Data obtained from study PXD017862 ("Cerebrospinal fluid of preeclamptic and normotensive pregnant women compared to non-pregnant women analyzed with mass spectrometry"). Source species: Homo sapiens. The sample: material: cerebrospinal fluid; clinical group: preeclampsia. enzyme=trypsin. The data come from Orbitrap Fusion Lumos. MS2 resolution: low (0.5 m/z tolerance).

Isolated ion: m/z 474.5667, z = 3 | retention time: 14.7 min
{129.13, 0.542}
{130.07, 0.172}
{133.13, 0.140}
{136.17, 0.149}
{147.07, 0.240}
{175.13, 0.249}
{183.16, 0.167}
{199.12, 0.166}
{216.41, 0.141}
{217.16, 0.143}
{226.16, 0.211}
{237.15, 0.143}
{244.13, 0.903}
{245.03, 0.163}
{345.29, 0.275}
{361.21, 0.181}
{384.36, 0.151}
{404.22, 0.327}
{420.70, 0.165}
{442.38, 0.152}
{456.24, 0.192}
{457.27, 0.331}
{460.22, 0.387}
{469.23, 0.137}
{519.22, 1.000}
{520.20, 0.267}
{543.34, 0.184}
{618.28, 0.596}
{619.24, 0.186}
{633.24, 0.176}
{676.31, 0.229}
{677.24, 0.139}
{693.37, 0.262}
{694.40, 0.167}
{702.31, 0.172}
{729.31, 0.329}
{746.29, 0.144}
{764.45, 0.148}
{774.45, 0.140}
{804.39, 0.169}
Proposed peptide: TALSM[+15.9949]GLNGTMGPR 60%; or KMTVTDQVNC[+57.0215]PK via the M+1 peak 20%
More than one peptide fits the precursor and some of the fragments.
Labelled peaks for the first candidate:
{129.13, 0.542} "unassigned"
{130.07, 0.172} "unassigned"
{133.13, 0.140} "unassigned"
{136.17, 0.149} "unassigned"
{147.07, 0.240} "unassigned"
{175.13, 0.249} "y1"
{183.16, 0.167} "unassigned"
{199.12, 0.166} "unassigned"
{216.41, 0.141} "unassigned"
{217.16, 0.143} "unassigned"
{226.16, 0.211} "unassigned"
{237.15, 0.143} "unassigned"
{244.13, 0.903} "unassigned"
{245.03, 0.163} "unassigned"
{345.29, 0.275} "unassigned"
{361.21, 0.181} "unassigned"
{384.36, 0.151} "unassigned"
{404.22, 0.327} "unassigned"
{420.70, 0.165} "unassigned"
{442.38, 0.152} "unassigned"
{456.24, 0.192} "unassigned"
{457.27, 0.331} "unassigned"
{460.22, 0.387} "y4"
{469.23, 0.137} "unassigned"
{519.22, 1.000} "unassigned"
{520.20, 0.267} "unassigned"
{543.34, 0.184} "unassigned"
{618.28, 0.596} "y6"
{619.24, 0.186} "y6 M+1"
{633.24, 0.176} "unassigned"
{676.31, 0.229} "unassigned"
{677.24, 0.139} "unassigned"
{693.37, 0.262} "unassigned"
{694.40, 0.167} "unassigned"
{702.31, 0.172} "unassigned"
{729.31, 0.329} "unassigned"
{746.29, 0.144} "unassigned"
{764.45, 0.148} "unassigned"
{774.45, 0.140} "unassigned"
{804.39, 0.169} "b8"